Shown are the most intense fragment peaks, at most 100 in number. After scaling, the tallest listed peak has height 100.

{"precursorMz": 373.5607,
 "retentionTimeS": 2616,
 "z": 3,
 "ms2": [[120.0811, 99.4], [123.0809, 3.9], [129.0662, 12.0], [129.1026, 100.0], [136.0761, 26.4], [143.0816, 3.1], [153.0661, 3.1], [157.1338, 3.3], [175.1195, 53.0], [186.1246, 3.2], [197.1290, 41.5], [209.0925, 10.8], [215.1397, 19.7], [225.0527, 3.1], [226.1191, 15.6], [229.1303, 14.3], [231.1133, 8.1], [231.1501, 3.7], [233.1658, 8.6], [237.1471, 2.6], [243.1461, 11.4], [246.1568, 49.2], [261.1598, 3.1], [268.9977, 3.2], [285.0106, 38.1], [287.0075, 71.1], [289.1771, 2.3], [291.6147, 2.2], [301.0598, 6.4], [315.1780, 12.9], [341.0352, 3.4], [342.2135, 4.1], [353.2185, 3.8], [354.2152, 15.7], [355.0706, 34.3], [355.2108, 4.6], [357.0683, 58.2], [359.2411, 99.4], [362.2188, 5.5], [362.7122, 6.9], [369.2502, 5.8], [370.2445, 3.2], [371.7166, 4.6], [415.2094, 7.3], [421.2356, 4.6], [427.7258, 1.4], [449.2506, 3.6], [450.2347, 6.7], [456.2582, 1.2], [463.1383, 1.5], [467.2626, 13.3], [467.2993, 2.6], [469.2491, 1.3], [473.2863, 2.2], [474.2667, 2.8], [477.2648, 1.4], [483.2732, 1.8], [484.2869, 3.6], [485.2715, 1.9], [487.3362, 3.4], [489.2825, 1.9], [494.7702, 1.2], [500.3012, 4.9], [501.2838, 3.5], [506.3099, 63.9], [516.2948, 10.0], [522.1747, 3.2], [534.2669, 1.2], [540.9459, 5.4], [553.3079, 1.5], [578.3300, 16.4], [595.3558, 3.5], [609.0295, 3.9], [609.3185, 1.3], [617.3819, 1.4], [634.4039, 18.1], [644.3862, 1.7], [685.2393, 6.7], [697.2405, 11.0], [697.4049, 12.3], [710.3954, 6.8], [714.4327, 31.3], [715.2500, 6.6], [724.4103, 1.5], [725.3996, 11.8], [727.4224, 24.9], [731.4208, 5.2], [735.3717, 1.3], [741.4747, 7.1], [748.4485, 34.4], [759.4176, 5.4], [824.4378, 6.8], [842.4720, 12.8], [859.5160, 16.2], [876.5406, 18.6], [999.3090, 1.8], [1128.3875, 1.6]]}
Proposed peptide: EIKNKFLAR
ID confidence: confident
Could also be: n/a
Chemical formula: C51H87N15O13
Backbone bonds with an ion: 7 of 8
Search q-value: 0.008
Protein: Chromodomain-helicase-DNA-binding protein 4 (CHD4, Q14839)
Species: Homo sapiens
Residues whose order the peaks leave open: E1-I2
Matched peaks: [(120.0811, "immonium F"), (175.1195, "y1"), (215.1397, "a2"), (229.1303, "y2-NH3"), (233.1658, "internal FL-CO"), (243.1461, "internal KN"), (246.1568, "y2"), (261.1598, "internal FL"), (342.2135, "y3-NH3"), (353.2185, "b3-H2O"), (359.2411, "y3"), (371.7166, "b6-H2O^2+"), (467.2626, "b4-H2O"), (485.2715, "b4"), (489.2825, "y4-NH3"), (506.3099, "y4"), (595.3558, "b5-H2O"), (617.3819, "y5-NH3"), (634.4039, "y5"), (731.4208, "y6-NH3"), (748.4485, "y6"), (859.5160, "y7-NH3"), (876.5406, "y7")]

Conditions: The sample was sourced from Homo sapiens. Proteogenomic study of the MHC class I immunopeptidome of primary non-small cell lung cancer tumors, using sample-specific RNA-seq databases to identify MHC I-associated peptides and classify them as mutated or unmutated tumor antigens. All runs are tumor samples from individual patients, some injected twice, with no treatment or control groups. Conditions of this sample: material: lung tumor tissue; clinical group: non-small cell lung carcinoma; extract: MHC class I immunoprecipitation (W6/32), eluted peptides. No enzymatic digestion preceded the measurement of these peptides. For these measurements the instrument was orbitrap.